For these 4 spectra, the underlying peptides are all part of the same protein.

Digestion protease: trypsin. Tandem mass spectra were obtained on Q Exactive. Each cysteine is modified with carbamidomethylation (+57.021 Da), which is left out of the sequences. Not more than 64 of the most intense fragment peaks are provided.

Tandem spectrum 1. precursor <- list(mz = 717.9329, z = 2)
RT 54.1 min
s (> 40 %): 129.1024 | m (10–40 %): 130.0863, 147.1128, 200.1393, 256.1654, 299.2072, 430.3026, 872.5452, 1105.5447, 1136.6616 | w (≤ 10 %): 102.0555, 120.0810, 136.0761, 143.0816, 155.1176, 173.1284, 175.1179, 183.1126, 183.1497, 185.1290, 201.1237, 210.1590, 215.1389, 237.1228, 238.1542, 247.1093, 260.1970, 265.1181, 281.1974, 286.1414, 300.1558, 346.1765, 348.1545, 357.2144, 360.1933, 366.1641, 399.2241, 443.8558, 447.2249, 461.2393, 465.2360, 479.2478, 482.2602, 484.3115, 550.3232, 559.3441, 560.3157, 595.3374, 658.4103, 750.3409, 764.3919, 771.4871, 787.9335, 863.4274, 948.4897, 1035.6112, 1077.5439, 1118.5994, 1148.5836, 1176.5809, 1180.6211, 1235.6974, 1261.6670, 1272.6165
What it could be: {"AKVTYTIVEGLIK": "99%"}
Peak identities:
102.0555	immonium E
129.1024	y1-H2O
130.0863	y1-NH3
136.0761	immonium Y
147.1128	y1
183.1126	b2-NH3
200.1393	b2
260.1970	y2
281.1974	b3-H2O
286.1414	internal VEG
299.2072	b3
300.1558	internal EGL
348.1545	internal TYT-H2O
366.1641	internal TYT
399.2241	internal IVEG
430.3026	y4
465.2360	internal VTYT
479.2478	internal TYTI
559.3441	y5
560.3157	y10-NH3 2+
658.4103	y6
872.5452	y8
1035.6112	y9
1136.6616	y10

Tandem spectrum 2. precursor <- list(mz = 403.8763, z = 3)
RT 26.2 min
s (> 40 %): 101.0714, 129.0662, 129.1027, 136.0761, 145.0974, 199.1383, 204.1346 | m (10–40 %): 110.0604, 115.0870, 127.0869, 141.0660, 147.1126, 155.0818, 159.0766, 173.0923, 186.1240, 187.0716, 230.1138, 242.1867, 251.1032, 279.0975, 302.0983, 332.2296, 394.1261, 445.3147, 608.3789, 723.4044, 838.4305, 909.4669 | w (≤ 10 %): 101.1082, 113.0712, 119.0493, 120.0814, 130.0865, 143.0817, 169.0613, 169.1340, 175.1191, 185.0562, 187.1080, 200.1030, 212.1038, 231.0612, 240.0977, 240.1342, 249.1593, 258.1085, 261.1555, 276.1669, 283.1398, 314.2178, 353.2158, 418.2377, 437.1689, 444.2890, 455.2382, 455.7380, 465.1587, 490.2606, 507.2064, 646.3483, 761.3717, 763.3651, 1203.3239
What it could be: {"ATGAADDYLKGK": "99%"}
Peak identities:
101.1082	immonium K
129.1027	y1-H2O
130.0865	y1-NH3
136.0761	immonium Y
145.0974	a2
147.1126	y1
155.0818	b2-H2O
173.0923	b2
186.1240	y2-H2O
187.1080	y2-NH3
200.1030	internal GAA
204.1346	y2
212.1038	b3-H2O
230.1138	b3
258.1085	internal AAD
283.1398	b4-H2O
302.0983	internal ADD
314.2178	y3-H2O
332.2296	y3
394.1261	internal DDY
445.3147	y4
455.2382	y8 2+
465.1587	internal ADDY
507.2064	internal DDYL
608.3789	y5
723.4044	y6
838.4305	y7
909.4669	y8

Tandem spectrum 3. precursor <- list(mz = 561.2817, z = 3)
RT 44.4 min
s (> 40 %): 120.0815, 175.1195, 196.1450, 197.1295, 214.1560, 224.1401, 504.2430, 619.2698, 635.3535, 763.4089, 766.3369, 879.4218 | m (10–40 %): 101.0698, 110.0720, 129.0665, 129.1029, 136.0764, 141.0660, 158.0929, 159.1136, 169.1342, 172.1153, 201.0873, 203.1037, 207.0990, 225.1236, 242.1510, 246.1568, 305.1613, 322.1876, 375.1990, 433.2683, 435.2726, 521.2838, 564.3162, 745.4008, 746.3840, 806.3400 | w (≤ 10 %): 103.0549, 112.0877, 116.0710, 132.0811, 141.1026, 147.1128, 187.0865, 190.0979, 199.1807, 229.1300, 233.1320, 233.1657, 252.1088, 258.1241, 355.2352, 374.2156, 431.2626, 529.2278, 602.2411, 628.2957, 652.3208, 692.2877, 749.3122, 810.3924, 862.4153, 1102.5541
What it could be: {"VSKDDM[Oxidation]NLQAELFR": "99%"}
Peak identities:
101.0698	immonium Q
112.0877	immonium R-NH3
120.0815	immonium F
158.0929	y1-NH3
159.1136	a2
175.1195	y1
305.1613	y2-NH3
322.1876	y2
435.2726	y3
564.3162	y4
628.2957	b6-CH4SO
635.3535	y5
692.2877	b6
745.4008	y6-H2O
746.3840	y6-NH3
763.4089	y6
806.3400	b7
Likely also present: M[Oxidation]IINHNMSAMFAQR [z=3] - y3 374.2156, y4 521.2838, y5 652.3208, y7 810.3924

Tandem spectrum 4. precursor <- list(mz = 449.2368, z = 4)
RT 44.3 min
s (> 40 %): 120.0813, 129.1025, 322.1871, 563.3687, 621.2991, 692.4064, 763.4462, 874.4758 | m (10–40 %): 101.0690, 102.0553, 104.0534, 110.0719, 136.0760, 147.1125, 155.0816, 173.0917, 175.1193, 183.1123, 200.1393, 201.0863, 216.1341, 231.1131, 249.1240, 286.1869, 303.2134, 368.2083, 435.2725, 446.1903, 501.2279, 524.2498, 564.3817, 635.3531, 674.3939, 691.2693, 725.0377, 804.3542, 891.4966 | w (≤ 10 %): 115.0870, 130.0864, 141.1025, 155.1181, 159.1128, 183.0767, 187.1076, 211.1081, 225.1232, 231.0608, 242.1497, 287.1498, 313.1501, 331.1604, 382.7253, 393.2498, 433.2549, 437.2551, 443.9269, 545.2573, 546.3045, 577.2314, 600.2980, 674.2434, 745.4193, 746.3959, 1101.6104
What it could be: {"VSKDDMNLQAELFRK": "99%"}
Peak identities:
102.0553	immonium E
104.0534	immonium M
120.0813	immonium F
129.1025	y1-H2O
130.0864	y1-NH3
147.1125	y1
159.1128	a2
187.1076	b2
286.1869	y2-NH3
303.2134	y2
313.1501	internal SKD-H2O
331.1604	internal SKD
433.2549	y3-NH3
437.2551	y7-H2O 2+
446.1903	internal SKDD
545.2573	b5
546.3045	internal ELFR
563.3687	y4
674.3939	y5-H2O
692.4064	y5
763.4462	y6
874.4758	y7-NH3
891.4966	y7
1101.6104	y9-NH3

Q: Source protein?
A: Lipoprotein (FUT82_03745, A0A0B7H1G7, Treponema phagedenis).

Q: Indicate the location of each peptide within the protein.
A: ATGAADDYLKGK (32-43), VSKDDMNLQAELFR (132-145), VSKDDMNLQAELFRK (132-146), AKVTYTIVEGLIK (193-205).

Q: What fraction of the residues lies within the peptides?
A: The covered part amounts to 40 of 205 residues (20%).